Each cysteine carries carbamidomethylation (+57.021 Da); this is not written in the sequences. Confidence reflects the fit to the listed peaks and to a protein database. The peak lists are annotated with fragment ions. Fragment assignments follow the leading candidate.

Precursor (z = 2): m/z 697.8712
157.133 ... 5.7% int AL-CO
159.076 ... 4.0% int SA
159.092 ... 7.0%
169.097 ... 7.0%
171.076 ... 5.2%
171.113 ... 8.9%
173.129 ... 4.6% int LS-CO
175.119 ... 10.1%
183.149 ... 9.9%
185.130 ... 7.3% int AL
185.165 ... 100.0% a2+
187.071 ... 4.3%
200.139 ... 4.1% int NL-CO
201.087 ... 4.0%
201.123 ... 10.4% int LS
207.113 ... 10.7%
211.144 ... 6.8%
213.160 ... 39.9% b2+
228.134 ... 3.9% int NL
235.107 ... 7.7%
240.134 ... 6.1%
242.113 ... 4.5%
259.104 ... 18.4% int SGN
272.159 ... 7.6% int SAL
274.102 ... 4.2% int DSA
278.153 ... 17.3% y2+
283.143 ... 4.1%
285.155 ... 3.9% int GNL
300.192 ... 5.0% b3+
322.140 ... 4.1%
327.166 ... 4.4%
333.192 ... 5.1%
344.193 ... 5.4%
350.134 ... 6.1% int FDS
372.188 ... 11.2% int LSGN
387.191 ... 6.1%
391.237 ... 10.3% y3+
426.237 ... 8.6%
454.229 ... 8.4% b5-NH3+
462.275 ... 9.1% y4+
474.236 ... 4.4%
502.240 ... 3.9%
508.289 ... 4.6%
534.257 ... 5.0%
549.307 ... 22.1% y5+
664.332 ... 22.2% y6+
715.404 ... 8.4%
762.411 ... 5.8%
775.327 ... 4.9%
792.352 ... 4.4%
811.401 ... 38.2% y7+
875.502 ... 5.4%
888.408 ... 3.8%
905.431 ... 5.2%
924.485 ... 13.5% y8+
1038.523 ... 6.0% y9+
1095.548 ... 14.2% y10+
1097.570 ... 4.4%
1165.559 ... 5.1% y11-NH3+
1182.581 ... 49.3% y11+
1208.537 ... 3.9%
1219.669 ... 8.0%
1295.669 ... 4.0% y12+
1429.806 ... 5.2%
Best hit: VLSGNLFDSALMK
Probability: 99%
Molecular formula: C62H103N15O19S
Calculated monoisotopic mass: 1393.7275 Da
Mass error: +0.2 ppm
From protein: Dihydroxy-acid dehydratase, putative (SPO2410, Q5LQS8)
Neutral mass: 1393.728 Da

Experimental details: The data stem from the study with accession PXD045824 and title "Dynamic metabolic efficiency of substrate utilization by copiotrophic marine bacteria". The study's record names Alteromonas macleodii and Ruegeria pomeroyi DSS-3. The sample: strain: DSS-3; material: cells; medium: glucose + acetate. Proteins were cut into peptides with trypsin. The peptides were measured on Orbitrap Fusion.